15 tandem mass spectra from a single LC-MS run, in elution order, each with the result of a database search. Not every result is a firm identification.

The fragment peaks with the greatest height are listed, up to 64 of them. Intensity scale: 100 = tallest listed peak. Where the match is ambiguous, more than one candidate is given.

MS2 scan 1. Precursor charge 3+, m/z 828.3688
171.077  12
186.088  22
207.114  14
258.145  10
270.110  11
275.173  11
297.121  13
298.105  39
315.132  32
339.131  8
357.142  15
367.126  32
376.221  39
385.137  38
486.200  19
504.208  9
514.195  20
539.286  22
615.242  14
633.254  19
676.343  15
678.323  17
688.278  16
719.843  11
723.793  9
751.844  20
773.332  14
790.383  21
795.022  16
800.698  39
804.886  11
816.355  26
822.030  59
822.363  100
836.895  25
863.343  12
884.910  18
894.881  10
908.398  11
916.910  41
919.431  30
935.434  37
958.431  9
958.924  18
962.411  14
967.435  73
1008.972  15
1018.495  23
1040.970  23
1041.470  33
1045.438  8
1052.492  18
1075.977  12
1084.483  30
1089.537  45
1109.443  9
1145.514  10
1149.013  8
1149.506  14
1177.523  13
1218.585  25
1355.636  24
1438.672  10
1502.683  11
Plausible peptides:
1. QGESFTC(cam)AVM(ox)HEAVENHYTQK at M+1 (secure, 99%)
Formula: C104H156N30O37S2; Calculated mass: 2481.0689 Da; Taxon: Equus caballus; Measured neutral mass: 2482.085 Da (M+1 peak)
Ions assigned: y2 at 275.173, y3 at 376.221, y4 at 539.286, y5 at 676.343, y6 at 790.383, y7 at 919.431, y8 at 1018.495, y9 at 1089.537, y10 at 1218.585, y11 at 1355.636, y11^2 at 678.323, y12 at 1502.683, y12^2 at 751.844, y14^2 at 836.895, y15^2 at 916.910, y16^2 at 967.435, y17^2 at 1040.970, y18^2 at 1084.483, y19^2 at 1149.013, y20^2 at 1177.523, b2 at 186.088, b3 at 315.132, y2-NH3 at 258.145, y12-CH4SO at 1438.672, y12-CH4SO^2 at 719.843, y15-CH4SO^2 at 884.910, y15-NH3^2 at 908.398, y16-CH4SO^2 at 935.434, y16-H2O^2 at 958.431, y16-NH3^2 at 958.924, y17-CH4SO^2 at 1008.972, y18-CH4SO^2 at 1052.492, y18-NH3^2 at 1075.977, y20-CH4SO^2 at 1145.514, b3-H2O at 297.121, b3-NH3 at 298.105, b4-NH3 at 385.137, b6-NH3 at 633.254, b8-H2O at 863.343, b9-H2O at 962.411, b10-H2O at 1109.443, b12-H2O^2 at 688.278, b13-H2O^2 at 723.793, b14-H2O^2 at 773.332, b16-H2O^2 at 894.881, precursor-H2O^3 at 822.030, precursor-NH3^3 at 822.363, y17^2 isotope at 1041.470, y19^2 isotope at 1149.506

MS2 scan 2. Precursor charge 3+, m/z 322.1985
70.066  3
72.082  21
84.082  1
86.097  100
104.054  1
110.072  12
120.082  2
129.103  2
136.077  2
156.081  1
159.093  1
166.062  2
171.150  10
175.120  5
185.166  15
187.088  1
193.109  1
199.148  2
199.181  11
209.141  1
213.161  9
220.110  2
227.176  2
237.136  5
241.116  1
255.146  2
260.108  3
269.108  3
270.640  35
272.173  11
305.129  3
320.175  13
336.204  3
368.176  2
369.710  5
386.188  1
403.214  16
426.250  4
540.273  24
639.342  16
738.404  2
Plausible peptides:
1. LLVVHMPR (secure, 99%)
Formula: C44H77N13O9S; Calculated mass: 963.5688 Da; Measured neutral mass: 963.574 Da
Ions assigned: y1 at 175.120, y2 at 272.173, y3 at 403.214, y4 at 540.273, y4^2 at 270.640, y5 at 639.342, y5^2 at 320.175, y6^2 at 369.710, y7^2 at 426.250, b2 at 227.176, y2-NH3 at 255.146, y3-NH3 at 386.188, a2 at 199.181, int. LV-CO at 185.166, int. VH-CO at 209.141, int. LV at 213.161, int. VH at 237.136, int. HM at 269.108, int. VVH at 336.204, int. VHM at 368.176, P immonium at 70.066, V immonium at 72.082, L/I immonium at 86.097, M immonium at 104.054, H immonium at 110.072

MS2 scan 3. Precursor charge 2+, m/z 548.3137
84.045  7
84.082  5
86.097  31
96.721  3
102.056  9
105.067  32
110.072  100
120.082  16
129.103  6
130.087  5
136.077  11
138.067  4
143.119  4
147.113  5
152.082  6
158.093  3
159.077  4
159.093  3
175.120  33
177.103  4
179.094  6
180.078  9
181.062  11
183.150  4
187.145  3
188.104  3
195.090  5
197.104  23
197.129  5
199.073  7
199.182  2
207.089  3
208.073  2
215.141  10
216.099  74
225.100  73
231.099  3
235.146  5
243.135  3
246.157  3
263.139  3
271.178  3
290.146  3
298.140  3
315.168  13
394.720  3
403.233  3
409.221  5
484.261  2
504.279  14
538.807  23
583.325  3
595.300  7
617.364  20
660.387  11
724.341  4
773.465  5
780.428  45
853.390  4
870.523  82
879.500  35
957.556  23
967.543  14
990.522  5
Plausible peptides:
1. HSPISWVIR at M+1 (secure, 99%)
Formula: C51H79N15O12; Calculated mass: 1093.6033 Da; Taxon: Equus caballus; Measured neutral mass: 1094.613 Da (M+1 peak)
Ions assigned: y1 at 175.120, y5 at 660.387, y6 at 773.465, y7 at 870.523, y8 at 957.556, b2 at 225.100, y1-NH3 at 158.093, y2-NH3 at 271.178, b2-H2O at 207.089, a2 at 197.104, precursor-H2O^2 at 538.807, int. PISW at 484.261, int. PISWV at 583.325, L/I immonium at 86.097, H immonium at 110.072, W immonium at 159.093

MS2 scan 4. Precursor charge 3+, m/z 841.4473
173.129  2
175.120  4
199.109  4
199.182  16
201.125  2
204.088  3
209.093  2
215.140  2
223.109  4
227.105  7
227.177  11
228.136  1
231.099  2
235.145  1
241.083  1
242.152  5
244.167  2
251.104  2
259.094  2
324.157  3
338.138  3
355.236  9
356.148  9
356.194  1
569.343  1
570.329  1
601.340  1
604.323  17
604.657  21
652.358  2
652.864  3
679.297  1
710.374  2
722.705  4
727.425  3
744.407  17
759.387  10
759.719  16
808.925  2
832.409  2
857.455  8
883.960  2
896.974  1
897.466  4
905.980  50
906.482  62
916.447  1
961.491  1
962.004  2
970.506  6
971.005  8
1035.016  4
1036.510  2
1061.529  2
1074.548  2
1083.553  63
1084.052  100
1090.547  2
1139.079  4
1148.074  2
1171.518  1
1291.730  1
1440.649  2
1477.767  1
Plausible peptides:
1. LLQPEEPPEPSPPRPEGTPVPTR at M+2 (secure, 99%)
Formula: C112H178N30O36; Calculated mass: 2519.3020 Da; Taxon: Equus caballus; Measured neutral mass: 2521.320 Da (M+2 peak)
Ions assigned: y1 at 175.120, y5 at 569.343, y12^2 at 652.358, y14^2 at 744.407, y15^2 at 808.925, y16^2 at 857.455, y17^2 at 905.980, y18^2 at 970.506, y19^2 at 1035.016, y20^2 at 1083.553, y20^3 at 722.705, b2 at 227.177, b3 at 355.236, b6 at 710.374, b16^2 at 897.466, b20^2 at 1074.548, y3-NH3 at 356.194, y4-NH3^2 at 228.136, y17-H2O^2 at 896.974, y18-H2O^2 at 961.491, y21-NH3^2 at 1139.079, a2 at 199.182, int. EPP at 324.157, int. PEE-H2O at 338.138, int. PEE at 356.148, int. PEEPPE at 679.297, y12^2 isotope at 652.864, y17^2 isotope at 906.482, y18^2 isotope at 971.005, y20^2 isotope at 1084.052

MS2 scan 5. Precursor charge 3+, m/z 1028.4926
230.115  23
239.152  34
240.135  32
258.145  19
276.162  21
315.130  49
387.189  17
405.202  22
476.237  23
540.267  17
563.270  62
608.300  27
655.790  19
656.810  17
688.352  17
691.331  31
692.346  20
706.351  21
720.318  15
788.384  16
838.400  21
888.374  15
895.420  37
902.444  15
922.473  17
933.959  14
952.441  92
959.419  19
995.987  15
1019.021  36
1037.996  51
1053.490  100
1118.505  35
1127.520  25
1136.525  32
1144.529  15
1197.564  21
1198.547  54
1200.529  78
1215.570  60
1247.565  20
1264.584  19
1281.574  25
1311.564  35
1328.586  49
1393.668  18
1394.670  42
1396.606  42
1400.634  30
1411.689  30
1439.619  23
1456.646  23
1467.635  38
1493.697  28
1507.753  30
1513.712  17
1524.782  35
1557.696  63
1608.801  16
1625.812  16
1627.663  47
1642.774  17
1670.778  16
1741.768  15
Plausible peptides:
1. QKPDGVFQEDAPVITQQM(ox)TGGFQSAEEK at M+2 (secure, 99%)
Formula: C132H205N35O48S; Calculated mass: 3080.4397 Da; Taxon: Equus caballus; Measured neutral mass: 3082.456 Da (M+2 peak)
Ions assigned: y3 at 405.202, y4 at 476.237, y5 at 563.270, y6 at 691.331, y7 at 838.400, y8 at 895.420, y9 at 952.441, y10 at 1053.490, y11 at 1200.529, y12 at 1328.586, y13 at 1456.646, y14 at 1557.696, y15 at 1670.778, y17^2 at 933.959, b10 at 1144.529, b11 at 1215.570, b12^2 at 656.810, b13 at 1411.689, b13^2 at 706.351, b14 at 1524.782, b15 at 1625.812, y2-H2O at 258.145, y3-H2O at 387.189, y11-CH4SO at 1136.525, y12-CH4SO at 1264.584, y12-NH3 at 1311.564, y12-H2O^2 at 655.790, y13-NH3 at 1439.619, y13-NH3^2 at 720.318, y14-CH4SO at 1493.697, b2-H2O at 239.152, b2-NH3 at 240.135, b11-H2O at 1197.564, b11-NH3 at 1198.547, b13-NH3 at 1394.670, b14-NH3 at 1507.753, b15-NH3 at 1608.801, int. TQ at 230.115

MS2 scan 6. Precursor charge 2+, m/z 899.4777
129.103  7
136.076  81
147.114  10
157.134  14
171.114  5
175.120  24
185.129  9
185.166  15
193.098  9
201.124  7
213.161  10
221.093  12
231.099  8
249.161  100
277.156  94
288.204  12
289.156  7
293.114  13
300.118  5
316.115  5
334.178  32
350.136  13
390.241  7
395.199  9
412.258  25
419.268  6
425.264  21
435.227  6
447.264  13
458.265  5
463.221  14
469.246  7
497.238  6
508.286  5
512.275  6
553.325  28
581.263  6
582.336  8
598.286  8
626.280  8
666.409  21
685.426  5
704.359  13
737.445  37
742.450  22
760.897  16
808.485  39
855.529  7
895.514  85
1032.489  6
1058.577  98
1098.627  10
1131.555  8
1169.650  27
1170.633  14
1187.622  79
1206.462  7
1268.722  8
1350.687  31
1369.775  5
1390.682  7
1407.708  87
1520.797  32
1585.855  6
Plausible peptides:
1. LYLGYEYSAAIQHLR at M+1 (secure, 99%)
Formula: C84H125N21O23; Calculated mass: 1795.9257 Da; Taxon: Equus caballus; Measured neutral mass: 1796.941 Da (M+1 peak)
Ions assigned: y1 at 175.120, y2 at 288.204, y3 at 425.264, y4 at 553.325, y5 at 666.409, y6 at 737.445, y7 at 808.485, y8 at 895.514, y9 at 1058.577, y10 at 1187.622, y11 at 1350.687, y12 at 1407.708, y12^2 at 704.359, y13 at 1520.797, y13^2 at 760.897, b2 at 277.156, b3 at 390.241, b4 at 447.264, y12-NH3 at 1390.682, a2 at 249.161, a4 at 419.268, int. AI-CO at 157.134, int. LG at 171.114, int. AI at 185.129, int. GY-CO at 193.098, int. GY at 221.093, int. YE at 293.114, int. YLG at 334.178, int. GYE at 350.136, int. LGYE at 463.221, int. YLGY at 497.238, Y immonium at 136.076

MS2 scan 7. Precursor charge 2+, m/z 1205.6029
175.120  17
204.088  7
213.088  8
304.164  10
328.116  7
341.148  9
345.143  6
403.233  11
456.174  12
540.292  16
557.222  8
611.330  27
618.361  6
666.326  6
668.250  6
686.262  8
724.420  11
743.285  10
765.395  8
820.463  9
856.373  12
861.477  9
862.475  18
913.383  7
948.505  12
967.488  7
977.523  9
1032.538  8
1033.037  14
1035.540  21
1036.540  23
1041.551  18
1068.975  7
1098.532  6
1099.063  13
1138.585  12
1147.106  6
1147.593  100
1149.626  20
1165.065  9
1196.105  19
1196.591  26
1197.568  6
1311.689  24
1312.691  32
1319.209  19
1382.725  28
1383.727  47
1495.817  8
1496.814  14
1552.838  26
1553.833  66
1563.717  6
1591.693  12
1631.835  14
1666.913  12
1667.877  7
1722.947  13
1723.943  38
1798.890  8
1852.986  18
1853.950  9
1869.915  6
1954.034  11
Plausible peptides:
1. DPDQTEGLGLAYLSSHIAHVER at M+2 (secure, 99%)
Formula: C104H162N30O36; Calculated mass: 2407.1768 Da; Taxon: Equus caballus; Measured neutral mass: 2409.191 Da (M+2 peak)
Ions assigned: y1 at 175.120, y2 at 304.164, y3 at 403.233, y4 at 540.292, y5 at 611.330, y6 at 724.420, y7 at 861.477, y8 at 948.505, y9 at 1035.540, y11 at 1311.689, y12 at 1382.725, y13 at 1495.817, y14 at 1552.838, y16 at 1722.947, b2 at 213.088, b3 at 328.116, b4 at 456.174, b5 at 557.222, b6 at 686.262, b7 at 743.285, b8 at 856.373, y19-NH3^2 at 1032.538, y21-NH3^2 at 1138.585, b6-H2O at 668.250, int. PDQ at 341.148, int. DQT at 345.143, y7 isotope at 862.475, y19-NH3^2 isotope at 1033.037, y9 isotope at 1036.540, y11 isotope at 1312.691, y12 isotope at 1383.727, y13 isotope at 1496.814, y14 isotope at 1553.833, y16 isotope at 1723.943

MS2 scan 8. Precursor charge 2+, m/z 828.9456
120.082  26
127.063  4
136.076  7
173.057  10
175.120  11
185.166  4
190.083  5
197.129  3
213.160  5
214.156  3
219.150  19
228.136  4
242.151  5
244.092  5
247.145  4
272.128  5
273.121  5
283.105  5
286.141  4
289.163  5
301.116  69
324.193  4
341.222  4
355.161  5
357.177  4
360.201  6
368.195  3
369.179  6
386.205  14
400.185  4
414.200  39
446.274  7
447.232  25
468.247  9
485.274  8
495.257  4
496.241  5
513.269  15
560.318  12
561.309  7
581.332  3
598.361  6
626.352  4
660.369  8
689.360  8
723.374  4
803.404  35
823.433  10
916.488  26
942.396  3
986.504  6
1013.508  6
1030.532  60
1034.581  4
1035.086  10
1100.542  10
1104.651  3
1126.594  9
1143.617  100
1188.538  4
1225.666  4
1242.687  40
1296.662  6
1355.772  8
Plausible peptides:
1. GDQLVLNLNEISANR at M+1 (secure, 99%)
Formula: C69H118N22O25; Calculated mass: 1654.8638 Da; Taxon: Equus caballus; Measured neutral mass: 1655.877 Da (M+1 peak)
Ions assigned: y1 at 175.120, y2 at 289.163, y3 at 360.201, y4 at 447.232, y5 at 560.318, y6 at 689.360, y7 at 803.404, y8 at 916.488, y9 at 1030.532, y10 at 1143.617, y11 at 1242.687, y12 at 1355.772, b2 at 173.057, b3 at 301.116, b4 at 414.200, b5 at 513.269, b6 at 626.352, y9-NH3 at 1013.508, y10-NH3 at 1126.594, y11-NH3 at 1225.666, b3-H2O at 283.105, b5-H2O at 495.257, b5-NH3 at 496.241, b7-NH3 at 723.374, a3 at 273.121, a4 at 386.205, a5 at 485.274, a6 at 598.361, int. LV-CO at 185.166, int. LV at 213.160, int. QL-CO at 214.156, int. LN at 228.136, int. QL at 242.151, int. DQ at 244.092, int. QLV at 341.222, int. DQL at 357.177

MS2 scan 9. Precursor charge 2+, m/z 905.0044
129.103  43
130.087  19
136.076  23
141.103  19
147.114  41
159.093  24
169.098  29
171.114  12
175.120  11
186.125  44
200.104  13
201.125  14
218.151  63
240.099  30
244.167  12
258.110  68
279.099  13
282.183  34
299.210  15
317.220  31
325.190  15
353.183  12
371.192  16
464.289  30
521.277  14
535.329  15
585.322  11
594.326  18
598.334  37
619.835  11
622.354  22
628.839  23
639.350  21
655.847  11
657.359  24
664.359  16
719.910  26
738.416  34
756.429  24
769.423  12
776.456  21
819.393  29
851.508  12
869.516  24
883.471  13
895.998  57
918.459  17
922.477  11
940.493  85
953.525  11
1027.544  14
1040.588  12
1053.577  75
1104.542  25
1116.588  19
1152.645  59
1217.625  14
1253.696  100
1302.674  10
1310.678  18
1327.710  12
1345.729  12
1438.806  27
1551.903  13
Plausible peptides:
1. EQLK(cam)TVLGNFSAFVAK (favoured, 75%)
Measured neutral mass: 1807.994 Da
Ions assigned: y1 at 147.114, y2 at 218.151, y3 at 317.220, y4 at 464.289, y5 at 535.329, y6 at 622.354, y7 at 769.423, y8 at 883.471, y9 at 940.493, y10 at 1053.577, y11 at 1152.645, y12 at 1253.696, y13 at 1438.806, y13^2 at 719.910, y14 at 1551.903, y14^2 at 776.456, b2 at 258.110, b3 at 371.192, b5 at 657.359, b6 at 756.429, b7 at 869.516, b9 at 1040.588, b10^2 at 594.326, b12 at 1345.729, y1-H2O at 129.103, y1-NH3 at 130.087, y2-NH3 at 201.125, y3-H2O at 299.210, y9-H2O at 922.477, b2-H2O at 240.099, b3-H2O at 353.183, b5-H2O at 639.350, b6-H2O at 738.416, b7-H2O at 851.508, b10-H2O^2 at 585.322, b11-H2O^2 at 628.839, b12-H2O at 1327.710, b12-H2O^2 at 664.359, precursor-H2O^2 at 895.998, int. LG at 171.114

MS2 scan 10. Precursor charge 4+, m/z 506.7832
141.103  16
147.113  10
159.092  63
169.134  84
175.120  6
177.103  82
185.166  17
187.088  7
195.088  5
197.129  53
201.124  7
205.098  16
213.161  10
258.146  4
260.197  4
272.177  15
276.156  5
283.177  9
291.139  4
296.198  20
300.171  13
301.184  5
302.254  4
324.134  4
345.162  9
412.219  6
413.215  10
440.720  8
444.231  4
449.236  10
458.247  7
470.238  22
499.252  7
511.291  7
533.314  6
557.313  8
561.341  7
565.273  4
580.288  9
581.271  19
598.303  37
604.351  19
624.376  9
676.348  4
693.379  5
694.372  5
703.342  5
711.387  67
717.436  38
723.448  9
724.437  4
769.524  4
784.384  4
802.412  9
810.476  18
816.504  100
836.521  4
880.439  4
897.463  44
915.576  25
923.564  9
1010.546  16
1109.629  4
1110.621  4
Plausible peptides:
1. GFSPK(cam)EVLVLWLQGHEK (favoured, 65%)
Measured neutral mass: 2023.104 Da
Ions assigned: y1 at 147.113, y2 at 276.156, y3 at 413.215, y4 at 470.238, y5 at 598.303, y6 at 711.387, y7 at 897.463, y7^2 at 449.236, y8 at 1010.546, y9 at 1109.629, b2 at 205.098, b6 at 703.342, b7 at 802.412, b8^2 at 458.247, y2-H2O at 258.146, y5-H2O at 580.288, y5-NH3 at 581.271, y5-NH3^2 at 291.139, y6-H2O at 693.379, y7-NH3 at 880.439, y7-NH3^2 at 440.720, b2-H2O at 187.088, b10-NH3 at 1110.621, a2 at 177.103, int. VL-CO at 185.166, int. GH at 195.088, int. VL at 213.161, int. LW-CO at 272.177, int. PK(cam) at 283.177, int. LW at 300.171, int. GHE at 324.134, int. PK(cam)E at 412.219, int. SPK(cam)E at 499.252, int. PK(cam)EV at 511.291, int. PK(cam)EVL at 624.376, int. PK(cam)EVLV at 723.448, W immonium at 159.092

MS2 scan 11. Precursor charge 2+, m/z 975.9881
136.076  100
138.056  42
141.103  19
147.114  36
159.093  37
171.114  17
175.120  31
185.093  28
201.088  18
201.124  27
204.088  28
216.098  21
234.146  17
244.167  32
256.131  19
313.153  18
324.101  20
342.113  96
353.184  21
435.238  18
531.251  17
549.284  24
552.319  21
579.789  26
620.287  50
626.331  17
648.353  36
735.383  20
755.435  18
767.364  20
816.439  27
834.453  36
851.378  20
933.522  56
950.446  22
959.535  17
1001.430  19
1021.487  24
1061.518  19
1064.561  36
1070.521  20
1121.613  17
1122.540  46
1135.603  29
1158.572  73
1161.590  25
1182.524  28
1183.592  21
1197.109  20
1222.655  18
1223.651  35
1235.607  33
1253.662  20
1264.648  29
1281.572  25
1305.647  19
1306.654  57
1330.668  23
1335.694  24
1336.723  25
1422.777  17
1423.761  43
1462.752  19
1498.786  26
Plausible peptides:
1. FLLDHQWELFPSSDSK at M+2 (outside chance, 35%)
2. FLLDHQ(deam)WELFPSSDSK at M+1 (outside chance, 10%)
Measured neutral mass: 1949.962 Da (M+2 peak)
Ions assigned, assuming the first: y1 at 147.114, y2 at 234.146, y6 at 620.287, y7 at 767.364, b5 at 626.331, W immonium at 159.093

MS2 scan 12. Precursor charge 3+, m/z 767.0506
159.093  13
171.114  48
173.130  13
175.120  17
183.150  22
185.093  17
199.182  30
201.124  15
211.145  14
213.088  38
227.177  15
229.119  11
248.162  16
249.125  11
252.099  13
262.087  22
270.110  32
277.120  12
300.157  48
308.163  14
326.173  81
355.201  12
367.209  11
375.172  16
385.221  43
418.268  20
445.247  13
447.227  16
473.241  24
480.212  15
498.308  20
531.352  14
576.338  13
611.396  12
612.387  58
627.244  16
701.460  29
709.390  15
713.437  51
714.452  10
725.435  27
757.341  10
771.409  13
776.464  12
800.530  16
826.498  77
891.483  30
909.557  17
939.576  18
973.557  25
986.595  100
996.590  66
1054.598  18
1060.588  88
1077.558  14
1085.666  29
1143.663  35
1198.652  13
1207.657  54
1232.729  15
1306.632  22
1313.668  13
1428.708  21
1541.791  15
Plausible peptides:
1. DGPLNM(ox)ILDDGSDLTNLIHTK at M+1 (probable, 90%)
2. DGPLN(deam)M(ox)ILDDGSDLTNLIHTK (outside chance, 5%)
Formula: C97H160N26O36S; Calculated mass: 2297.1209 Da; Taxon: Equus caballus; Measured neutral mass: 2298.130 Da (M+1 peak)
Ions assigned, assuming the first: y2 at 248.162, y3 at 385.221, y4 at 498.308, y5 at 611.396, y6 at 725.435, y8 at 939.576, y9 at 1054.598, y11 at 1198.652, y12 at 1313.668, y13 at 1428.708, y14 at 1541.791, y14^2 at 771.409, b3 at 270.110, y3-H2O at 367.209, b3-H2O at 252.099, b5-NH3 at 480.212, b6-NH3 at 627.244

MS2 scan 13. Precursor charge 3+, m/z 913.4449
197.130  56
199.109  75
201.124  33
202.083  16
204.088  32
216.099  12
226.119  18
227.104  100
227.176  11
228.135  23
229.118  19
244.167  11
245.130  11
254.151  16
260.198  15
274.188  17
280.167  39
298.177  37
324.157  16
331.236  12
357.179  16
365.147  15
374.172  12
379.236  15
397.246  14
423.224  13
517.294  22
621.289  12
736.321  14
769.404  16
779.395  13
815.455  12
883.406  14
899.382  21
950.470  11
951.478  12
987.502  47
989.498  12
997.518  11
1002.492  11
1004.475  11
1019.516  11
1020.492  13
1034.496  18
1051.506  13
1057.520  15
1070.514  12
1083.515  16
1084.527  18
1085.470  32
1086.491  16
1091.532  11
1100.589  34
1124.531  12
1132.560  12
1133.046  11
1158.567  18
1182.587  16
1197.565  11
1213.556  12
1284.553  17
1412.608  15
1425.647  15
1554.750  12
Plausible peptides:
1. VQLDLAEIDLSQGAAQWYDLMDDK at M+1 (probable, 90%)
Formula: C120H185N29O42S; Calculated mass: 2736.2953 Da; Measured neutral mass: 2737.313 Da (M+1 peak)
Ions assigned: y5 at 621.289, y6 at 736.321, y7 at 899.382, y8 at 1085.470, y10 at 1284.553, y12 at 1412.608, b2 at 228.135, b7 at 769.404, b9 at 997.518

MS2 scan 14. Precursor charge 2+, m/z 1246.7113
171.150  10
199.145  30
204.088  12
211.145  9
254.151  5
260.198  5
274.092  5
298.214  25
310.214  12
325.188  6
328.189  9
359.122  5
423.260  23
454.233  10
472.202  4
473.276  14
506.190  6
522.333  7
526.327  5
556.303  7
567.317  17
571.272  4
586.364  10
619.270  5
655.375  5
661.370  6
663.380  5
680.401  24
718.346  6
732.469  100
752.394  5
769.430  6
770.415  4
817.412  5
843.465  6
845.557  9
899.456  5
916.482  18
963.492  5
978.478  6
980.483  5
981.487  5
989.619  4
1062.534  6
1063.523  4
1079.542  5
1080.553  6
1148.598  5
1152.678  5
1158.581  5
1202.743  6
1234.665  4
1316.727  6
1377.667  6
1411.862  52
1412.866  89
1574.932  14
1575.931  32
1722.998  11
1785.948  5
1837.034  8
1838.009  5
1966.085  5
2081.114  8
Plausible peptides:
1. VVVLDENFYPLNELIPLVYIK at M+2 (probable, 90%)
2. VVVLDENFYPLN(deam)ELIPLVYIK at M+1 (outside chance, 10%)
Formula: C121H188N24O32; Calculated mass: 2489.3821 Da; Taxon: Equus caballus; Measured neutral mass: 2491.408 Da (M+2 peak)
Ions assigned, assuming the first: y2 at 260.198, y3 at 423.260, y4 at 522.333, y6 at 732.469, y7 at 845.557, y12 at 1411.862, y13 at 1574.932, b2 at 199.145, b3 at 298.214, b5 at 526.327, b6 at 655.375, b8 at 916.482, b9 at 1079.542, b7-NH3 at 752.394, b8-NH3 at 899.456, b9-NH3 at 1062.534, b10-H2O at 1158.581, b16-H2O at 1838.009, a2 at 171.150, int. PL at 211.145, int. PLV at 310.214, int. PLN at 325.188, int. VLD at 328.189, int. DEN at 359.122, int. PLNE at 454.233, int. PLVY at 473.276, int. DENF at 506.190, int. PLNEL at 567.317, int. PLVYI at 586.364, int. PLNELI at 680.401, b9 isotope at 1080.553, y12 isotope at 1412.866, y13 isotope at 1575.931

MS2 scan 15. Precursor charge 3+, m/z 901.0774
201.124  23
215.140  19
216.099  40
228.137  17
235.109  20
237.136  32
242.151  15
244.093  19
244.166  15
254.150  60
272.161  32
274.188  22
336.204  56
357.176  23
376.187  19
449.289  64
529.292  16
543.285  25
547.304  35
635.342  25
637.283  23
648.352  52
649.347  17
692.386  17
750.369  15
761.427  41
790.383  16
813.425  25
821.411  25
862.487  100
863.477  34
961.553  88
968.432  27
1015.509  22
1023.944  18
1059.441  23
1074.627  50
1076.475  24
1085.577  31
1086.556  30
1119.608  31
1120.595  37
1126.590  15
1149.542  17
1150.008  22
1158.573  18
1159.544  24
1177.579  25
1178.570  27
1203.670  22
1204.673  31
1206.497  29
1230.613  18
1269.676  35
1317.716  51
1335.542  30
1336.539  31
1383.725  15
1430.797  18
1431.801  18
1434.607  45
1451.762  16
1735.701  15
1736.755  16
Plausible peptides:
1. ASIMFSQ(deam)SIDSVVEFC(cam)TEENHNR (uncertain, 45%)
2. ASIMFSQSIDSVVEFC(cam)TEENHNR at M+1 (uncertain, 45%)
Measured neutral mass: 2700.210 Da
Ions assigned, assuming the first: y8 at 1059.441, y9 at 1206.497, y10 at 1335.542, y11 at 1434.607, y16^2 at 968.432, y18^2 at 1076.475, y19^2 at 1150.008, b3 at 272.161, y17-H2O^2 at 1023.944, b3-H2O at 254.150, a3 at 244.166, y10 isotope at 1336.539

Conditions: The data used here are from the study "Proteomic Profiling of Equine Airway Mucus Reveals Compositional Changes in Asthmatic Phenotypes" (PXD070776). The sample was sourced from Equus caballus. Conditions of this sample: material: airway mucus from bronchoalveolar lavage fluid; extract: Alcian Blue precipitated mucus pellet, FASP tryptic digest. The proteins had been digested by trypsin. Spectra from Q Exactive HF, fragmentation method HCD.